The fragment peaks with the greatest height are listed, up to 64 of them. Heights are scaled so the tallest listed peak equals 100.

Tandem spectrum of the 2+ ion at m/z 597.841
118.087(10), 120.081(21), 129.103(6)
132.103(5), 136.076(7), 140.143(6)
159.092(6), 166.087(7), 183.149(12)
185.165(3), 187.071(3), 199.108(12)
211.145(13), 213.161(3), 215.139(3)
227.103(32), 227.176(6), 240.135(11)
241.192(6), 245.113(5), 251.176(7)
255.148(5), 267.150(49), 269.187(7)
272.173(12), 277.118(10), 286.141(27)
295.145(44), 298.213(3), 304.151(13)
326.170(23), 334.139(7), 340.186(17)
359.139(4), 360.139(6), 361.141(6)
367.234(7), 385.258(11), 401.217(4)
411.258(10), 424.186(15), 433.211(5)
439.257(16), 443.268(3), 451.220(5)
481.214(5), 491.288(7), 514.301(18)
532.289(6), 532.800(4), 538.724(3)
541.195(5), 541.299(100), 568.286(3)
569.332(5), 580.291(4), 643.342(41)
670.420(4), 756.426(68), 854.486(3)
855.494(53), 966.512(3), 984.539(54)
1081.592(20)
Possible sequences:
1) LPEVLEELPR [fair]
2) LPEVLEEIPR [speculative]
These differ only by I and L, which have the same mass.
Measured neutral mass: 1193.667 Da
Assigned peaks for the leading candidate: 183.149 [a2]; 185.165 [internal VL-CO]; 199.108 [internal PE-CO]; 211.145 [b2]; 213.161 [internal VL]; 227.103 [internal PE]; 255.148 [y2-NH3]; 272.173 [y2]; 326.170 [internal PEV]; 340.186 [b3]; 385.258 [y3]; 411.258 [a4]; 439.257 [b4]; 514.301 [y4]; 532.289 [y9-H2O^2]; 541.299 [y9^2]; 643.342 [y5]; 756.426 [y6]; 855.494 [y7]; 984.539 [y8]; 1081.592 [y9]

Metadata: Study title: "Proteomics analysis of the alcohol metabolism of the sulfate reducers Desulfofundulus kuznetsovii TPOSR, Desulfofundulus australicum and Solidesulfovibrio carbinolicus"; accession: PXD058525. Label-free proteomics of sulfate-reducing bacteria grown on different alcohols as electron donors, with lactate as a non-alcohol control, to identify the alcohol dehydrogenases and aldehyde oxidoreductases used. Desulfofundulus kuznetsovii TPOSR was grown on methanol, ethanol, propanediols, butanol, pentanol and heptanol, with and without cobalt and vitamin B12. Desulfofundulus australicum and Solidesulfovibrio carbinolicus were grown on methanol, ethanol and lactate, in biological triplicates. Conditions of this sample: organism: Desulfofundulus kuznetsovii; strain: TPOSR; material: cells; genotype: wild type; treatment: electron donor: butanol; dose: 5 mM; medium: sulfate basal medium with cobalt and vitamin B12; time: mid-exponential phase; setting: 55 °C. The digesting enzyme was trypsin. Spectra from Orbitrap Exploris 480, fragmentation method HCD.